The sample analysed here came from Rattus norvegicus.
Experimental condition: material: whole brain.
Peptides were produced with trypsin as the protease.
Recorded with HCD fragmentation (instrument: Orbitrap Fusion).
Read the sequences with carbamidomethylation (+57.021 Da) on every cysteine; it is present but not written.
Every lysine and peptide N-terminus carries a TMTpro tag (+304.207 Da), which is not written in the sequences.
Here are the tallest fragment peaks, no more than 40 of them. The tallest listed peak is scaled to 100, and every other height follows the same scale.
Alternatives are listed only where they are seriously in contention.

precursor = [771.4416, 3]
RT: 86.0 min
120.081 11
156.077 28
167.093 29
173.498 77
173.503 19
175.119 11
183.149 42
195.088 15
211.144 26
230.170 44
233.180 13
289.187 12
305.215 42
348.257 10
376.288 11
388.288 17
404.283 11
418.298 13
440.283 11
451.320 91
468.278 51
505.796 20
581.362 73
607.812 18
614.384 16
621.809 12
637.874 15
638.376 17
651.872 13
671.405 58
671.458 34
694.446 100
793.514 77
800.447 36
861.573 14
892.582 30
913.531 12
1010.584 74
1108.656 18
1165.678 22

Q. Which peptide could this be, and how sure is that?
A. YLIVVTDGHPLEGYK
Confidence: high, 99%

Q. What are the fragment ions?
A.
mz,ion
451.320,y1 +K
614.384,y2 +Y
671.405,y3 +G
800.447,y4 +E
913.531,y5 +L
1010.584,y6 +P
505.796,y6²⁺
468.278,b1 +Y
581.362,b2 +L
694.446,b3 +I
793.514,b4 +V
892.582,b5 +V
1108.656,b7 +TD
1165.678,b8 +G
651.872,b9²⁺ +H
440.283,a1
167.093,internal GH-CO
183.149,internal PL-CO
195.088,internal GH
211.144,internal PL
305.215,whole tag